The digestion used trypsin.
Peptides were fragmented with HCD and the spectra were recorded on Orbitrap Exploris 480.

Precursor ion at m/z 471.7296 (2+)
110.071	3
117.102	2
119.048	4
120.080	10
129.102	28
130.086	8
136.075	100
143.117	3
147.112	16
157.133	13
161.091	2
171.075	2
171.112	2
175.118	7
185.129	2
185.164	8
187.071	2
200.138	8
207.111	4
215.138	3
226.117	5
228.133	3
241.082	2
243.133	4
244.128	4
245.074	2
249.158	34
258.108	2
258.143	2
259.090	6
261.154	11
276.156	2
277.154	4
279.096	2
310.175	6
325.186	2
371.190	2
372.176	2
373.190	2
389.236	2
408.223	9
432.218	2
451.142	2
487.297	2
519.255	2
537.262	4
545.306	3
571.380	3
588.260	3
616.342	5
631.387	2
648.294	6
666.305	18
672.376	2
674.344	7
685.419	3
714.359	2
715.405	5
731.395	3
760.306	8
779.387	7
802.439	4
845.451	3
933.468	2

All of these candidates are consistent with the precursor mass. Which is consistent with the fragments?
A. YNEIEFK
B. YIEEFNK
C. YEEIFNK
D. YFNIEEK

Option B: YIEEFNK.

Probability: 99%
Peak assignments: 147.11 y1+ | 261.15 y2+ | 408.22 y3+ | 537.26 y4+ | 666.31 y5+ | 779.39 y6+ | 277.15 b2+ | 129.10 y1-H2O+ | 130.09 y1-NH3+ | 244.13 y2-NH3+ | 519.26 y4-H2O+ | 648.29 y5-H2O+ | 249.16 a2+ | 215.14 internal IE-CO | 241.08 internal EE-H2O | 243.13 internal IE | 259.09 internal EE | 372.18 internal IEE | 120.08 immonium F | 136.08 immonium Y